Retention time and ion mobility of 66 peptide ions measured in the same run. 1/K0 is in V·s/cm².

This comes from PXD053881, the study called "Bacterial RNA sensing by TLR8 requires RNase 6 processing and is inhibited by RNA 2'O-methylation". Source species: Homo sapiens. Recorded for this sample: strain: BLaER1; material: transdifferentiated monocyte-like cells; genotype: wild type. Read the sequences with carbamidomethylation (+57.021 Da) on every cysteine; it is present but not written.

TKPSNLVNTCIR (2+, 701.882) RT 22.1 min; 1/K0 = 0.964
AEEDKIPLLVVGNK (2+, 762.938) RT 57.9 min; 1/K0 = 1.010
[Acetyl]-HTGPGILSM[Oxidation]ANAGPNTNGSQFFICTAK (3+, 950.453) RT 77.3 min; 1/K0 = 1.010
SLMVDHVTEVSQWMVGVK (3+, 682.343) RT 78.9 min; 1/K0 = 0.914
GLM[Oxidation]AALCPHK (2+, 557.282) RT 18.0 min; 1/K0 = 0.898
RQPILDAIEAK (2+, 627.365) RT 41.5 min; 1/K0 = 0.951
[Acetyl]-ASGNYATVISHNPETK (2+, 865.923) RT 30.0 min; 1/K0 = 1.136
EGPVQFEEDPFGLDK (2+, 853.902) RT 75.3 min; 1/K0 = 1.093
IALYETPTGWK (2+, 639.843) RT 59.8 min; 1/K0 = 0.948
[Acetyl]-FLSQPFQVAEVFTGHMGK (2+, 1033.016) RT 94.5 min; 1/K0 = 1.226
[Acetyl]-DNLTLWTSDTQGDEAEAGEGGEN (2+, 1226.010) RT 81.1 min; 1/K0 = 1.255
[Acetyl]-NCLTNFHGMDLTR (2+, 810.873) RT 62.5 min; 1/K0 = 1.052
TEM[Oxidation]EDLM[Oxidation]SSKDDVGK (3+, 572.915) RT 11.0 min; 1/K0 = 0.849
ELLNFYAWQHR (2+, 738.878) RT 68.9 min; 1/K0 = 1.032
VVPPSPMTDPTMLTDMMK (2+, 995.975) RT 84.6 min; 1/K0 = 1.187
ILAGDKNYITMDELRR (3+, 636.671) RT 49.3 min; 1/K0 = 0.914
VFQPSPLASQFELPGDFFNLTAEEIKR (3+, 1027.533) RT 91.2 min; 1/K0 = 1.104
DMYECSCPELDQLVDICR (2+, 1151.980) RT 82.7 min; 1/K0 = 1.220
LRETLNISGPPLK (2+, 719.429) RT 46.4 min; 1/K0 = 0.997
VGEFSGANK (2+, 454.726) RT 9.1 min; 1/K0 = 0.763
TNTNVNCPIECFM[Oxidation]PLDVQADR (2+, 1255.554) RT 72.8 min; 1/K0 = 1.290
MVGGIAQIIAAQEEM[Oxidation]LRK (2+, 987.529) RT 78.2 min; 1/K0 = 1.257
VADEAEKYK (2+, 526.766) RT 7.0 min; 1/K0 = 0.879
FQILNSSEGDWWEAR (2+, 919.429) RT 80.0 min; 1/K0 = 1.105
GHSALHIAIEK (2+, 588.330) RT 16.4 min; 1/K0 = 0.878
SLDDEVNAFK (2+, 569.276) RT 48.7 min; 1/K0 = 0.878
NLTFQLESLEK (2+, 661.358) RT 69.9 min; 1/K0 = 0.951
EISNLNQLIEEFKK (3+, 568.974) RT 79.7 min; 1/K0 = 0.810
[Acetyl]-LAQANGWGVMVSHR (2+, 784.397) RT 57.8 min; 1/K0 = 1.063
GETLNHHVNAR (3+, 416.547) RT 2.8 min; 1/K0 = 0.761
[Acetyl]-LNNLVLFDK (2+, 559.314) RT 77.6 min; 1/K0 = 0.875
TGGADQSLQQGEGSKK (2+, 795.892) RT 6.4 min; 1/K0 = 1.047
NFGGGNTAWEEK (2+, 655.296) RT 29.3 min; 1/K0 = 0.921
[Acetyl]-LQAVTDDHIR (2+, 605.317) RT 30.2 min; 1/K0 = 0.922
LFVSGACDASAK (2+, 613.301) RT 26.4 min; 1/K0 = 0.912
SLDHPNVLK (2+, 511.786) RT 17.3 min; 1/K0 = 0.864
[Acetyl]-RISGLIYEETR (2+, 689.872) RT 50.8 min; 1/K0 = 0.966
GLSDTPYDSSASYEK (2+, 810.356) RT 33.3 min; 1/K0 = 1.012
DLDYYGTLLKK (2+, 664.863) RT 58.2 min; 1/K0 = 0.982
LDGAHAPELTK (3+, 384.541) RT 17.9 min; 1/K0 = 0.740
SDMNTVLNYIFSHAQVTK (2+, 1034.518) RT 88.7 min; 1/K0 = 1.225
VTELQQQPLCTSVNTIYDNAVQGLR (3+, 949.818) RT 84.5 min; 1/K0 = 0.997
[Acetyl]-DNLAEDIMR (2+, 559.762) RT 61.1 min; 1/K0 = 0.881
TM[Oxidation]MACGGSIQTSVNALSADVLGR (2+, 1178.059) RT 81.5 min; 1/K0 = 1.272
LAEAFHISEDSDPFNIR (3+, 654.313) RT 73.2 min; 1/K0 = 0.848
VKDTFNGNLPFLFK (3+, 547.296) RT 75.7 min; 1/K0 = 0.821
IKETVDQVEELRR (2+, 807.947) RT 26.9 min; 1/K0 = 1.074
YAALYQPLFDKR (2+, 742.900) RT 57.2 min; 1/K0 = 1.064
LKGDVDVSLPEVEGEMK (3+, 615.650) RT 61.4 min; 1/K0 = 0.887
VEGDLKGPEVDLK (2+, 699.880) RT 33.8 min; 1/K0 = 1.017
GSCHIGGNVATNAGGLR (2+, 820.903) RT 21.3 min; 1/K0 = 1.056
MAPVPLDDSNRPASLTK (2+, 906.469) RT 41.0 min; 1/K0 = 1.096
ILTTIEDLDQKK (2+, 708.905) RT 41.9 min; 1/K0 = 1.039
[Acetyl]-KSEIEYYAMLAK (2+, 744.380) RT 63.4 min; 1/K0 = 1.076
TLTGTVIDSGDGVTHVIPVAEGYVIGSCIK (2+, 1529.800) RT 84.4 min; 1/K0 = 1.526
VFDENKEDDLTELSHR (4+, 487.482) RT 38.9 min; 1/K0 = 0.789
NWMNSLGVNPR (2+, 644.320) RT 60.9 min; 1/K0 = 0.949
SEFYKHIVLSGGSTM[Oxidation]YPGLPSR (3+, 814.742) RT 74.6 min; 1/K0 = 0.953
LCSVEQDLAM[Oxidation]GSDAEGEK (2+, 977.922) RT 43.1 min; 1/K0 = 1.114
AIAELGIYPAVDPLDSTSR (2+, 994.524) RT 81.5 min; 1/K0 = 1.163
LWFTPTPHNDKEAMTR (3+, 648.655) RT 42.8 min; 1/K0 = 0.872
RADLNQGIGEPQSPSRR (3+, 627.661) RT 14.5 min; 1/K0 = 0.861
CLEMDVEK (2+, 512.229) RT 25.4 min; 1/K0 = 0.871
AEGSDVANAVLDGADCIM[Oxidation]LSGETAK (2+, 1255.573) RT 77.0 min; 1/K0 = 1.349
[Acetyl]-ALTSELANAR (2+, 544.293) RT 36.6 min; 1/K0 = 0.903
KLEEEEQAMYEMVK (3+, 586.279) RT 55.0 min; 1/K0 = 0.863